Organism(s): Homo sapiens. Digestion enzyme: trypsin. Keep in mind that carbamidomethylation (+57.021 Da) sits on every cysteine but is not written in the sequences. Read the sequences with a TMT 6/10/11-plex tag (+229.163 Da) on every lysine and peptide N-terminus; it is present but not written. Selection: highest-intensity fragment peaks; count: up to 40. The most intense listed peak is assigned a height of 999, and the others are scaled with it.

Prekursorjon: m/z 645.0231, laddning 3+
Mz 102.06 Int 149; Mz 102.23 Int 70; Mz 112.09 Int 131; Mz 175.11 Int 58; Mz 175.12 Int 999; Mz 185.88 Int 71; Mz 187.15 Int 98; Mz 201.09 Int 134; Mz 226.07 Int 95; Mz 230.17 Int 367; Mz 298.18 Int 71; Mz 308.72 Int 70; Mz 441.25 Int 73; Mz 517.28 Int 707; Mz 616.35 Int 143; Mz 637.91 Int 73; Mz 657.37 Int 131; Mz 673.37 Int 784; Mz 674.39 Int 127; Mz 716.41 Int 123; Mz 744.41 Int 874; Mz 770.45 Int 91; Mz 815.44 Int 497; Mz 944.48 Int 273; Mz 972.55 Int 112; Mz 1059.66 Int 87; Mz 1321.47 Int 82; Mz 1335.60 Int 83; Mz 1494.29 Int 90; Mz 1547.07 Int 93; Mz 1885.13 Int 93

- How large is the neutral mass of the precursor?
  Result 1932.047 Da; calc: (m/z − 1.00728) × 3.

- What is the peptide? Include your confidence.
  SAEVGAAETTLTELRR (99%)

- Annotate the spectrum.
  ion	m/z
y1	175.12
y5	674.39
b3	517.28
b4	616.35
b5	673.37
b6	744.41
b7	815.44
b8	944.48
y5-NH3	657.37
y6-NH3	770.45
y8-NH3	972.55
a6	716.41
internal-AE	201.09
Imm-E	102.06
Imm-R-NH3	112.09
tag ion	230.17

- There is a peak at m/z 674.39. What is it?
  The peak at m/z 674.39 belongs to y5, i.e. the last 5 residues (TELRR), charge 1+.

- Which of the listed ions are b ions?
  b3, b4, b5, b6, b7 and b8.

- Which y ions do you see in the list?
  y1 and y5.

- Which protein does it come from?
  Keratin, type I cytoskeletal 18 (KRT18, P05783), residues 286 to 301.